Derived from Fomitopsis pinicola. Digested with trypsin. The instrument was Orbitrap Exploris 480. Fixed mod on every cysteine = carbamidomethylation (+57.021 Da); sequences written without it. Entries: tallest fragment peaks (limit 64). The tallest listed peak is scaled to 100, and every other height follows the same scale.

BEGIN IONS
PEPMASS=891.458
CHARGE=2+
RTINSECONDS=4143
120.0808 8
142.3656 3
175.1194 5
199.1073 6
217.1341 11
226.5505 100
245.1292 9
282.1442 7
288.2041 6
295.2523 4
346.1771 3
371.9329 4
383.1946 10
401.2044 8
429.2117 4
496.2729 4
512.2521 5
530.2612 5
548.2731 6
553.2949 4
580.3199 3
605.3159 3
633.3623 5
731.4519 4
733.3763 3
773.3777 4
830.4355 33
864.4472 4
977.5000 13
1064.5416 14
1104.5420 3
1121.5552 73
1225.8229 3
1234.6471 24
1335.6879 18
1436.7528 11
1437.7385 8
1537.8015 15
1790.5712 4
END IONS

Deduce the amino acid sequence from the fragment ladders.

In neutral form, the 2+ precursor at m/z 891.458 has a mass of 1780.901 Da.

y series, read from the C-terminus, starting from water plus a proton (19.018):
y1 175.1194: +156.1016 = R
y2 288.2041: +113.0847 = L/I
y? 605.3159: +317.1118 = a gap that could be M + W
y? 733.3763: +128.0604 = Q
y? 830.4355: +97.0592 = P
y? 977.5000: +147.0645 = F
y? 1064.5416: +87.0416 = S
y? 1121.5552: +57.0136 = G
y? 1234.6471: +113.0919 = L/I
y? 1335.6879: +101.0408 = T
y? 1436.7528: +101.0649 = T
y? 1537.8015: +101.0487 = T
The gap from the last y ion to the whole peptide (MH+) is 244.11, which corresponds to a gap that could be F + P, or L/I + M, or M(+15.99) + P

b series, read from the N-terminus, beginning at a proton (1.007):
b2 245.1292: +244.1219 = a gap that could be F + P, or L/I + M
b3 346.1771: +101.0479 = T
b5 548.2731: +202.0960 = a gap that could be A + M, or T + T

Together the steps give <gap 244.1219>TTTLGSFPQ<gap 317.1118>LR, with each open stretch written as its mass. Read L as L or I.

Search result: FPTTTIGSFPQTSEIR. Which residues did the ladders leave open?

244.1219 Da is FP, whose residues add up to 244.121.
317.1118 Da is TSE, whose residues add up to 317.122.
Total: 1780.900 Da calculated, 1780.901 Da from the precursor.

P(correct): 99%
Peak assignments:
y1 175.1194
y2 288.2041
y5 605.3159
y6 733.3763
y7 830.4355
y8 977.5000
y9 1064.5416
y10 1121.5552
y11 1234.6471
y12 1335.6879
y13 1436.7528
y14 1537.8015
b2 245.1292
b3 346.1771
b5 548.2731
y10-NH3 1104.5420
b4-H2O 429.2117
b5-H2O 530.2612
a2 217.1341
internal PT 199.1073
internal PTTT 401.2044
imm(F) 120.0808